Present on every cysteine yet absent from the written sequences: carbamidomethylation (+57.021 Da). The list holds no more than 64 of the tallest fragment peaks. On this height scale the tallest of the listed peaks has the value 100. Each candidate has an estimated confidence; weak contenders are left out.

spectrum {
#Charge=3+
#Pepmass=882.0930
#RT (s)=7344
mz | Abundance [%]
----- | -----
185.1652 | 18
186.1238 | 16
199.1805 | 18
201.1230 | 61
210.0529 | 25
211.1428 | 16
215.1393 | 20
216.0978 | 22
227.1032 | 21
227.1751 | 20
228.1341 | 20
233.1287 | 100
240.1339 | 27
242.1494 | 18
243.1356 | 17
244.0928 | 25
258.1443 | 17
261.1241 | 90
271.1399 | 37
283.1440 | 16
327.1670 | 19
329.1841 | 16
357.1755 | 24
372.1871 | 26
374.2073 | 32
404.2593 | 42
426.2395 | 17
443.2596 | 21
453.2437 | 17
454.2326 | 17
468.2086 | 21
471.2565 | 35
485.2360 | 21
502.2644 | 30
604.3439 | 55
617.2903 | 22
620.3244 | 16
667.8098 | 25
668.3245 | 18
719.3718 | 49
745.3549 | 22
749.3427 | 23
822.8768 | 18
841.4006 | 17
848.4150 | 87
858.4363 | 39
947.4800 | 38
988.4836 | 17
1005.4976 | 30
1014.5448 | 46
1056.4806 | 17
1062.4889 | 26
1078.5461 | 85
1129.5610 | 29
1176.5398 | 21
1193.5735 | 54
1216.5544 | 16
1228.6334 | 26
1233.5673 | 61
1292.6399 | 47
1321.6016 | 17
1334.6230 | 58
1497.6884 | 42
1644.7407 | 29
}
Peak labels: 240.1339 -> b3+ | 357.1755 -> NEL internal | 374.2073 -> PYL internal | 404.2593 -> y3+ | 485.2360 -> LQNE internal | 502.2644 -> PYLQ internal | 604.3439 -> y5+ | 617.2903 -> y11++ | 667.8098 -> y12++ | 719.3718 -> y6+ | 745.3549 -> PYLQNE internal | 749.3427 -> y13++ | 822.8768 -> y14++ | 848.4150 -> y7+ | 947.4800 -> y8+ | 1056.4806 -> y18-NH3++ | 1062.4889 -> y9+ | 1129.5610 -> b10-H2O+ | 1176.5398 -> y10+ | 1216.5544 -> y11-NH3+ | 1233.5673 -> y11+ | 1292.6399 -> b11-H2O+ | 1334.6230 -> y12+ | 1497.6884 -> y13+ | 1644.7407 -> y14+
Possible identities: {"AAPYLQNELFYTGNDVEDAETRK": "99%"}
Chemical formula: C116H174N30O41
Explained intensity: 43%
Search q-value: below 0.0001
Measured neutral mass: 2643.257 Da

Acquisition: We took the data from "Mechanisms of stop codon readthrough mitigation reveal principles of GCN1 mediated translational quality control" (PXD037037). Species listed for the study: Caenorhabditis elegans and Homo sapiens. Enzyme: trypsin. These are HCD spectra acquired on Q Exactive HF.